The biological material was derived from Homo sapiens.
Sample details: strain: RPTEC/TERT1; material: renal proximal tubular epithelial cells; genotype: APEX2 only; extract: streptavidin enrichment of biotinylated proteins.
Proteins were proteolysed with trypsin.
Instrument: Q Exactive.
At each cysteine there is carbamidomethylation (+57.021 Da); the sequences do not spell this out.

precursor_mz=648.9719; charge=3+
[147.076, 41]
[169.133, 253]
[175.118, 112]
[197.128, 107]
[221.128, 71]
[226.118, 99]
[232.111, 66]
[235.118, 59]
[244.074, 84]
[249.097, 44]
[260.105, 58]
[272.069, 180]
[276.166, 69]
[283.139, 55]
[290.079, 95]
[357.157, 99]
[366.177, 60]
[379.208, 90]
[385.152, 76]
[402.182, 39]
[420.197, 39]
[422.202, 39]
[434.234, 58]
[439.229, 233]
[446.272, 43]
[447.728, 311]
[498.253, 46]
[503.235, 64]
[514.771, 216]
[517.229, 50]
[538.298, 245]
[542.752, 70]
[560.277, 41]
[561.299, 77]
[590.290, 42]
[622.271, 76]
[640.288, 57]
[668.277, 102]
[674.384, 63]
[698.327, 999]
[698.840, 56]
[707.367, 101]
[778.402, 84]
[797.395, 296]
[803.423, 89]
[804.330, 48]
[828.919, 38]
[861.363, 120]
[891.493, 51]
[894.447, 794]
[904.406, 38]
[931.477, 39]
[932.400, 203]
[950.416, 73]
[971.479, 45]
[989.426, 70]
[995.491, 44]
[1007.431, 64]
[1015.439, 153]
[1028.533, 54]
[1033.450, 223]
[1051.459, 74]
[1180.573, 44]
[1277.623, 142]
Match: ECLQHPGGATPVCVYTR (secure, 99%)
Mass error: -2.2 ppm
Intensity explained: 73%
Bonds covered: 11 of 16
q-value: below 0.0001
Protein: Tether containing UBX domain for GLUT4 (ASPSCR1, Q9BZE9)
Position in protein: 126-142
Order not fixed by the main ion series: E1-C2, L3-H5, G7-A9
Assigned peaks:
169.133	PV-28 internal
175.118	y(1)
197.128	PV internal
232.111	VC-28 internal
235.118	HP internal
260.105	VC internal
272.069	b(2)-18
276.166	y(2)
283.139	PGGA internal
290.079	b(2)
357.157	PVC internal
379.208	LQH internal
385.152	b(3)-18
402.182	CLQ internal
420.197	QHPG internal
422.202	y(3)-17
439.229	y(3)
447.728	y(7)^2
498.253	y(8)^2
517.229	b(10)-18^2
538.298	y(4)
640.288	a(5)
668.277	b(5)
698.327	y(5)
698.840	y(13)-18^2
797.395	y(6)
861.363	b(8)-18
894.447	y(7)
932.400	b(9)-18
950.416	b(9)
995.491	y(8)
1033.450	b(10)-18
1051.459	b(10)
1180.573	y(11)
1277.623	y(12)